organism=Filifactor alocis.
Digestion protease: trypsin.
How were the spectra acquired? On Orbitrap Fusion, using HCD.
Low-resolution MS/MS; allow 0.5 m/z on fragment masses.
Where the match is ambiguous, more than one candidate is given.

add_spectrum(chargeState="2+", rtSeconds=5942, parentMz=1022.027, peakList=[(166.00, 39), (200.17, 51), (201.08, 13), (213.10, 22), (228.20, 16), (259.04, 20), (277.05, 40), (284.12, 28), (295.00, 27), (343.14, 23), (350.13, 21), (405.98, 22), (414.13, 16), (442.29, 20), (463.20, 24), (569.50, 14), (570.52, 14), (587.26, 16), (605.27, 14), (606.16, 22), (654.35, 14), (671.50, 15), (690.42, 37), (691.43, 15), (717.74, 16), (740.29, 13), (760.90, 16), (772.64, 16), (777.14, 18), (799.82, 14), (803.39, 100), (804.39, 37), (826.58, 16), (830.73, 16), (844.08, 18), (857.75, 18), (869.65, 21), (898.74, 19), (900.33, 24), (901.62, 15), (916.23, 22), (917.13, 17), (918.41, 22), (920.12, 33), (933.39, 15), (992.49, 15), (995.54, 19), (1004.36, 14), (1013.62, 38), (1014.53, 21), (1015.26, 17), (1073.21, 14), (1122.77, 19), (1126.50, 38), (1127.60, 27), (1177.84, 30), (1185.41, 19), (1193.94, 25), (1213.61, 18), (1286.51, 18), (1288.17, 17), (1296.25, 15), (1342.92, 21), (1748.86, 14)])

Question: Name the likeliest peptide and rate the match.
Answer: VLHLLNLPIISENYEEM[Oxidation] [99%]

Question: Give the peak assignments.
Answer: {"b(7)": 803.39, "y(2)-H2O": 277.05, "y(1)": 166.00, "b(6)": 690.42, "b(7) 13C": 804.39, "y(2)": 295.00, "b(4)": 463.20, "b(2)": 213.10, "y(3)-H2O": 405.98, "b(3)": 350.13, "b(9)-H2O": 995.54, "b(11)": 1213.61, "y(4)": 587.26, "b(6) 13C": 691.43, "b(15)": 1748.86}

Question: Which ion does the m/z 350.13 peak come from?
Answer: Ion b(3) is the peak at m/z 350.13: the first 3 residues (VLH), charge 1+.

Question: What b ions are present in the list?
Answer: b2, b3, b4, b6, b7, b11 and b15.

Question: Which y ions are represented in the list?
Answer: y1, y2 and y4.